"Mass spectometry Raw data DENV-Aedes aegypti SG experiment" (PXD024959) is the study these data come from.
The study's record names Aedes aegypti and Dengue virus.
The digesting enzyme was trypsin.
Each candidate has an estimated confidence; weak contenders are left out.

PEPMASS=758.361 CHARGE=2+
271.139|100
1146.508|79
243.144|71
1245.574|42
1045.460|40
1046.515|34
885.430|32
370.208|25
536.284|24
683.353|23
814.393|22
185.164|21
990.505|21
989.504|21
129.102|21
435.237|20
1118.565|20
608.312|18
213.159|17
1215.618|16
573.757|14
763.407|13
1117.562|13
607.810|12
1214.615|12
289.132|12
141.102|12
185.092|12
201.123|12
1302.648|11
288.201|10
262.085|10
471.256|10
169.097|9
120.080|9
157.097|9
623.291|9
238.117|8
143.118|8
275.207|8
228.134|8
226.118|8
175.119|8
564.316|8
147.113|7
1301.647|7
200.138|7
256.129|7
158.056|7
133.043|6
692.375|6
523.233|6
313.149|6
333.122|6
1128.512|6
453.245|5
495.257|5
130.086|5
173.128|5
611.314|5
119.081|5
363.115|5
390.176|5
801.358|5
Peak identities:
147.113  y1+ +K
275.207  y2+ +K
435.237  y3+ +C(cam)
536.284  y4+ +T
683.353  y5+ +F
814.393  y6+ +M
885.430  y7+ +A
1045.460  y8+ +C(cam)
523.233  y8++
1146.508  y9+ +T
573.757  y9++
1245.574  y10+ +V
623.291  y10++
158.056  b2+ +(carb)-GG
271.139  b3+ +I
370.208  b4+ +V
471.256  b5+ +T
129.102  y1-H2O+
130.086  y1-NH3+
453.245  b5-H2O+
243.144  a3+
173.128  int. VT-CO
185.164  int. IV-CO
201.123  int. VT
213.159  int. IV
262.085  int. TC(cam)
289.132  int. C(cam)K
333.122  int. TC(cam)A
363.115  int. C(cam)AM
120.080  F immonium
133.043  C(cam) immonium
Interpretation: (carb)-GGIVTC(cam)AMFTC(cam)KK, 0.85
Elemental formula: C63H106N18O19S3
Calculated monoisotopic mass: 1514.7044 Da
Intensity explained: 66%
Backbone bonds with an ion: 11 of 12
Measured neutral mass: 1514.707 Da
Order not shown by the fragments: G1-G2